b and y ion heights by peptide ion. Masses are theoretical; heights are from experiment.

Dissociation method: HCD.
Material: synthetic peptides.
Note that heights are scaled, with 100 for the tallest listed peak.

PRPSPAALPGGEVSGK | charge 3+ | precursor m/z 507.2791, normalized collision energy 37
moz 147.113 | rel 32 | ion y1
moz 204.134 | rel 12 | ion y2
moz 254.161 | rel 16 | ion b2
moz 268.153 | rel 7 | ion b5++
moz 291.166 | rel 23 | ion y3
moz 303.672 | rel 12 | ion b6++
moz 339.190 | rel 9 | ion b7++
moz 365.690 | rel 57 | ion y8++
moz 390.235 | rel 15 | ion y4
moz 438.246 | rel 6 | ion b4
moz 576.299 | rel 11 | ion y6
moz 606.336 | rel 36 | ion b6
moz 633.320 | rel 43 | ion y7
moz 677.373 | rel 100 | ion b7
moz 730.373 | rel 96 | ion y8
moz 790.457 | rel 23 | ion b8

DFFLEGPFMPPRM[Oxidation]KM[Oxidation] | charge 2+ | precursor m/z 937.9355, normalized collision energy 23
moz 166.053 | rel 17 | ion y1
moz 263.103 | rel 12 | ion b2
moz 410.171 | rel 50 | ion b3
moz 523.255 | rel 14 | ion b4
moz 612.290 | rel 34 | ion y10++
moz 652.298 | rel 21 | ion b5
moz 676.812 | rel 16 | ion y11++
moz 709.319 | rel 27 | ion b6
moz 733.354 | rel 16 | ion y12++
moz 791.390 | rel 100 | ion y6
moz 806.888 | rel 36 | ion y13++
moz 880.422 | rel 26 | ion y14++
moz 922.431 | rel 16 | ion y7
moz 953.440 | rel 17 | ion b8
moz 1084.481 | rel 28 | ion b9
moz 1166.552 | rel 24 | ion y9
moz 1223.573 | rel 26 | ion y10
moz 1352.616 | rel 19 | ion y11

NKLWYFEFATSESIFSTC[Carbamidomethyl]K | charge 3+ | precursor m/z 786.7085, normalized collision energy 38
moz 147.113 | rel 20 | ion y1
moz 243.145 | rel 28 | ion b2
moz 307.143 | rel 77 | ion y2
moz 356.229 | rel 31 | ion b3
moz 408.191 | rel 49 | ion y3
moz 491.245 | rel 7 | ion b7++
moz 495.223 | rel 83 | ion y4
moz 542.309 | rel 23 | ion b4
moz 642.292 | rel 100 | ion y5
moz 705.372 | rel 29 | ion b5
moz 755.376 | rel 21 | ion y6
moz 842.408 | rel 49 | ion y7
moz 852.440 | rel 14 | ion b6
moz 971.450 | rel 16 | ion y8
moz 981.483 | rel 30 | ion b7
moz 1058.482 | rel 23 | ion y9
moz 1058.490 | rel 23 | ion y17++
moz 1128.551 | rel 10 | ion b8
moz 1159.530 | rel 15 | ion y10
moz 1199.588 | rel 8 | ion b9
moz 1387.668 | rel 6 | ion b11